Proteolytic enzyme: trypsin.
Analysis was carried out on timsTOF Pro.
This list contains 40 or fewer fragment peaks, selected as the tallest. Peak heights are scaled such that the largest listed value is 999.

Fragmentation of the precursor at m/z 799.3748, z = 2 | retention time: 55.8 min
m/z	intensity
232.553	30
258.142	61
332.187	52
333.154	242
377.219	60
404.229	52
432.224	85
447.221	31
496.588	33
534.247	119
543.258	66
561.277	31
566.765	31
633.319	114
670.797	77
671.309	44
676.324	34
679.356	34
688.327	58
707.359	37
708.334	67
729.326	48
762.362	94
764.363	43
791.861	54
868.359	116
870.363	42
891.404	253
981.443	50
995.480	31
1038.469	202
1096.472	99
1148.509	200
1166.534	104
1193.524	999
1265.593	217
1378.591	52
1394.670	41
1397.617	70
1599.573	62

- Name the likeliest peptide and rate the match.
  GFQVQFEEVSDANK
How sure: high
Other candidates: none

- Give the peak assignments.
  891.40 = y8+, 333.15 = b3+, 1265.59 = y11+, 1038.47 = y9+, 1148.51 = y10-H2O+, 534.25 = y5+, 633.32 = y6+, 1166.53 = y10+, 762.36 = y7+, 432.22 = b4+, 543.26 = b5-NH3+, 688.33 = y12-H2O++, 332.19 = y3+, 404.23 = a4+, 707.36 = b6+, 679.36 = a6+, 447.22 = y4+

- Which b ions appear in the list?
  b3, b4 and b6.